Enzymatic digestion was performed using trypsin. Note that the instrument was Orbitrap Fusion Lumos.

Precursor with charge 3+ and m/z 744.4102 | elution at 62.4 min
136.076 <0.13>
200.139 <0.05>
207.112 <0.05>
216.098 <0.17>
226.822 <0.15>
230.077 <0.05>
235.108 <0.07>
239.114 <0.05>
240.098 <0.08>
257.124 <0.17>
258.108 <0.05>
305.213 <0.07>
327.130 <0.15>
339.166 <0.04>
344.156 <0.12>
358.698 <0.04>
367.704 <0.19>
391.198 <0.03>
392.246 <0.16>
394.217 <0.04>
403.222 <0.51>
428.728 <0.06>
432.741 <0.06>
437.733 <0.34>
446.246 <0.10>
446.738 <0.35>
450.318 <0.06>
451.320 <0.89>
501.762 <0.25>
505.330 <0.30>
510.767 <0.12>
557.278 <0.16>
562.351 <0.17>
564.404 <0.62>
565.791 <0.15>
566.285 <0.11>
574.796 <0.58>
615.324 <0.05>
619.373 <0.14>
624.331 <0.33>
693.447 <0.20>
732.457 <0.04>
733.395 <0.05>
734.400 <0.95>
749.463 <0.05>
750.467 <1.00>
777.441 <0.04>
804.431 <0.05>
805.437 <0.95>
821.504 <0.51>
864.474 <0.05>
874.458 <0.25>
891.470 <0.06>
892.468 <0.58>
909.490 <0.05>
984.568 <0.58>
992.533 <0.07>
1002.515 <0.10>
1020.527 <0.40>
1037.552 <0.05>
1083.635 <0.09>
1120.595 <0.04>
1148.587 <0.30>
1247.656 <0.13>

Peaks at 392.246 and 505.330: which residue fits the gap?
That is a gap of 113.084, so it matches leucine or isoleucine (L/I) (residue mass 113.084).

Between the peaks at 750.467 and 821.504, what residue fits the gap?
The gap amounts to 71.037; the matching residue is alanine (A) at residue mass 71.037.

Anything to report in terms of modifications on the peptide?
Yes. What should be reported: a TMTpro tag on the N-terminus and a TMTpro tag on K16.

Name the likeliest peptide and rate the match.
[+304.2071]-SIGGDASQQVYAGELK[+304.2071]
Probability correct: 99%

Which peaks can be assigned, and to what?
136.076 immonium Y
207.112 internal YA-CO
216.098 internal SQ
230.077 internal GGD
235.108 internal YA
240.098 internal AGE-H2O
257.124 internal QQ
258.108 internal AGE
305.213 cleaved tag
344.156 internal SQQ
391.198 internal QVY
392.246 b1
451.320 y1
505.330 b2
562.351 b3
564.404 y2
619.373 b4
693.447 y3
732.457 y4-H2O
734.400 b5
750.467 y4
777.441 a6
805.437 b6
821.504 y5
864.474 a7
874.458 b7-H2O
892.468 b7
984.568 y6
992.533 a8
1002.515 b8-H2O
1020.527 b8
1083.635 y7
1120.595 a9
1148.587 b9
1247.656 b10

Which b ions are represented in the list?
b1, b2, b3, b4, b5, b6, b7, b8, b9 and b10.

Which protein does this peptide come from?
VWFA domain-containing protein (Bd0625, Q6MQ58), residues 233 to 248.

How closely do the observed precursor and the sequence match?
The m/z calculates to 744.4103, so the error is -0.1 ppm.

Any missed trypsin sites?
Zero.